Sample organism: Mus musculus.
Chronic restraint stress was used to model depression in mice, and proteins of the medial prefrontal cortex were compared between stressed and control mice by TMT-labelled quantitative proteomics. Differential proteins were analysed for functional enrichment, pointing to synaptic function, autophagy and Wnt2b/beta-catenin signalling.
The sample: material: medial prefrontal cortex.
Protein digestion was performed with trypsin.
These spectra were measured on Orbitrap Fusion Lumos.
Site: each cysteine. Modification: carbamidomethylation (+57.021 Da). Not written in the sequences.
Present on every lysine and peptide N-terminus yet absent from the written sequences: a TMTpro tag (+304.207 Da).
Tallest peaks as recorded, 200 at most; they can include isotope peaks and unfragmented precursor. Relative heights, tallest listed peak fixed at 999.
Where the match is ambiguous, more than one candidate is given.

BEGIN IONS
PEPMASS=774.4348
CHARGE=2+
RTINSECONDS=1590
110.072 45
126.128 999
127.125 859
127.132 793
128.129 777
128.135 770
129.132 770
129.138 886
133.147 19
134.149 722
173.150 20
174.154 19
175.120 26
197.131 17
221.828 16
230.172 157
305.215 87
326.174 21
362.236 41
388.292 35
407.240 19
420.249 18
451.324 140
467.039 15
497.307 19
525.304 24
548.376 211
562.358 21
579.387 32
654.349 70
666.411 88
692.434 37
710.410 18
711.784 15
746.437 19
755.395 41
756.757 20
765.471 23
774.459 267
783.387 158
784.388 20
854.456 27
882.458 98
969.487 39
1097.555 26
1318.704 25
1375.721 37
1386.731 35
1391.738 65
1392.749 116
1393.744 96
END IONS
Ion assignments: 451.324 = y1 +K, 579.387 = y2 +Q, 666.411 = y3 +S, 765.471 = y4 +V, 362.236 = b1 +G, 525.304 = b2 +Y, 654.349 = b3 +E, 783.387 = b4 +E, 882.458 = b5 +V, 969.487 = b6 +S, 1097.555 = b7 +Q, 562.358 = y2-NH3, 497.307 = a2, 755.395 = a4, 305.215 = whole tag, 126.128 = reporter ion, 127.125 = reporter ion, 127.132 = reporter ion, 128.129 = reporter ion, 128.135 = reporter ion, 129.132 = reporter ion, 129.138 = reporter ion, 133.147 = reporter ion, 134.149 = reporter ion, 784.388 = b4 M+1
Match: GYEEVSQK - near certain, 99%
PTMs: only the fixed ones
Precursor error: +4.0 ppm
Share of listed intensity explained: 84%
Backbone bonds with an ion: 7 of 7
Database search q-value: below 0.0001
Protein match: Ubiquitin thioesterase otulin (Otulin, Q3UCV8)